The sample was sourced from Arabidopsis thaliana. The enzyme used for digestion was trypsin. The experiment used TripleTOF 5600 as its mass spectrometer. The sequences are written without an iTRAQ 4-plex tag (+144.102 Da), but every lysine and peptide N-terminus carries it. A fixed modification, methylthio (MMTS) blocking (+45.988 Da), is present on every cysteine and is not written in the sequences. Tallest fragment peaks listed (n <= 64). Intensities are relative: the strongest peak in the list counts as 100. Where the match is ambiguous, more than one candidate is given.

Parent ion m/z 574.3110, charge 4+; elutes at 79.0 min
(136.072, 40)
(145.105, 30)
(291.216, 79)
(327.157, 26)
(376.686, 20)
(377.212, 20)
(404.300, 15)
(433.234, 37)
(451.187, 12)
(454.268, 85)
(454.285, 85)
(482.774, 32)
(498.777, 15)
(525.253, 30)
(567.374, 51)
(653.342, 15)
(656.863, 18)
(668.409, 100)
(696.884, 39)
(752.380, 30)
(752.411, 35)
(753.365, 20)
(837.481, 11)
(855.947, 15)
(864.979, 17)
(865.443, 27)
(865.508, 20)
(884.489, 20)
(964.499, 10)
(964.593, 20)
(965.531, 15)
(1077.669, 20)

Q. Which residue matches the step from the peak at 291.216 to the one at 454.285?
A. Spacing 163.069 -> tyrosine (Y), residue mass 163.063.

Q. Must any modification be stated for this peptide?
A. Negative.

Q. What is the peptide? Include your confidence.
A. HQDQVLVIAEDYATLYK [0.99]

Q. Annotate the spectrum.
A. 668.41 is y4; 454.29 is y2; 291.22 is y1; 433.23 is b6(2+); 482.77 is b7(2+); 525.25 is b3; 752.38 is b5; 327.16 is b4(2+); 884.49 is y6-H2O

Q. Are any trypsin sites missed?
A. Count: 0.

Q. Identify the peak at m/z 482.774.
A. m/z 482.774, ion b7(2+), the first 7 residues (HQDQVLV), charge 2+.

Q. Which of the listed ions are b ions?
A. b3, b4, b5, b6 and b7.

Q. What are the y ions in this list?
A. y1, y2 and y4.